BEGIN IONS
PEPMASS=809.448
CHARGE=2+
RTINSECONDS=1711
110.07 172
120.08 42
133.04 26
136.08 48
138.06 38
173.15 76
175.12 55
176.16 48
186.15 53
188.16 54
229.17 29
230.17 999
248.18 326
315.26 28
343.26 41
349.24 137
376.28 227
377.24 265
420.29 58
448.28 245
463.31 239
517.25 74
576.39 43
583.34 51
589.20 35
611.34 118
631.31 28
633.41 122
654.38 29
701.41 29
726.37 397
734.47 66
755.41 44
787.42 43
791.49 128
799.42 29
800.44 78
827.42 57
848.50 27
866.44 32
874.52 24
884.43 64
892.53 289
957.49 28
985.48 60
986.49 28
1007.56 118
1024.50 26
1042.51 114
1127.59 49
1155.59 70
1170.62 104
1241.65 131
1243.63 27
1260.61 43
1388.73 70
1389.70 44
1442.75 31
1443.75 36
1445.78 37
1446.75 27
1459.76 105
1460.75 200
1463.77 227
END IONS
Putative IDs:
  [TMT6plex]-FAYDTGTGISK[TMT6plex] (prob. 99%)
Modified residues: a TMT 6/10/11-plex tag on the N-terminus and a TMT 6/10/11-plex tag on K11
Molecular formula: C68[13C]8H118N14[15N]2O22
Intensity explained: 66%
Source protein: Myocilin (MYOC, Q99972)
Species: Homo sapiens
Observed mass: 1616.881 Da
Peak labels: y1 (376.28); y2 (463.31); y3 (576.39); y4 (633.41); y5 (734.47); y6 (791.49); y7 (892.53); y8 (1007.56); y9 (1170.62); y10 (1241.65); b1 (377.24); b2 (448.28); b3 (611.34); b4 (726.37); b5 (827.42); b6 (884.43); b7 (985.48); b8 (1042.51); b9 (1155.59); y7-H2O (874.52); b8-H2O (1024.50); a1 (349.24); a3 (583.34); a5 (799.42); a7 (957.49); a9 (1127.59); parent-H2O²⁺ (800.44); imm(F) (120.08); imm(Y) (136.08); intact tag (230.17)

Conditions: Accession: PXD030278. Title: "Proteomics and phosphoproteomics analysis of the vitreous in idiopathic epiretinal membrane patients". Sampled organism(s): Homo sapiens. Sample details: material: vitreous humor. Proteins were cut into peptides with trypsin. Fragmentation by HCD; spectra measured on Orbitrap Exploris 480.